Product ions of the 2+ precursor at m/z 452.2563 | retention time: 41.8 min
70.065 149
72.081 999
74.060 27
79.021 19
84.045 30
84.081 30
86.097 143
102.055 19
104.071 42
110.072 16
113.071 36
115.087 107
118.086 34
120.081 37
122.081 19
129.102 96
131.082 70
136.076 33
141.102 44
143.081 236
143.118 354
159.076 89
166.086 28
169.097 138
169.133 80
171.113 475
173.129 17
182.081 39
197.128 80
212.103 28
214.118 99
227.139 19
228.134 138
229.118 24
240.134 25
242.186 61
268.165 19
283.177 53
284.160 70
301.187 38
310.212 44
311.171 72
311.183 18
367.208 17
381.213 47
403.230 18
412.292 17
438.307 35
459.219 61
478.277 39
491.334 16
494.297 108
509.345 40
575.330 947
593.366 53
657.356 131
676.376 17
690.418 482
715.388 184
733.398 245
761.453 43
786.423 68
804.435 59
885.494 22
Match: VAGTPGRVF (firm)
Theoretical neutral mass: 902.4974 Da
Precursor mass error: +0.7 ppm
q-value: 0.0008
Source protein: Eukaryotic initiation factor 4A-III (EIF4A3, P38919)
Neutral mass: 902.498 Da
Peaks accounted for: 70.065: Imm-P | 72.081: Imm-V | 74.060: Imm-T | 120.081: Imm-F | 131.082: int(GT-CO) | 143.118: a2 | 159.076: int(GT) | 166.086: y1 | 171.113: b2 | 228.134: b3 | 311.171: b4-H2O | 311.183: int(PGR) | 478.277: y4 | 575.330: y5 | 676.376: y6 | 715.388: y7-H2O | 733.398: y7 | 786.423: y8-H2O | 804.435: y8
Likely also present: AAAPVIKAY (2+), giving 143.081: b2 | 182.081: y1 | 214.118: b3 | 381.213: y3 | 494.297: y4 | 593.366: y5 | 690.418: y6 | 761.453: y7

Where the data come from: The study's record names Homo sapiens and Human immunodeficiency virus 1. Recorded for this sample: strain: CD4.221-C*12:02; material: B lymphoblastoid cells; treatment: HIV-1 NL4-3 PolV472A infection; genotype: virus Pol V472A mutant; time: 3 days post infection; extract: HLA class I peptides (W6/32 immunoprecipitation); fraction: odd fraction pool. Enzyme: none (no digestion step). Acquired on Q Exactive HF.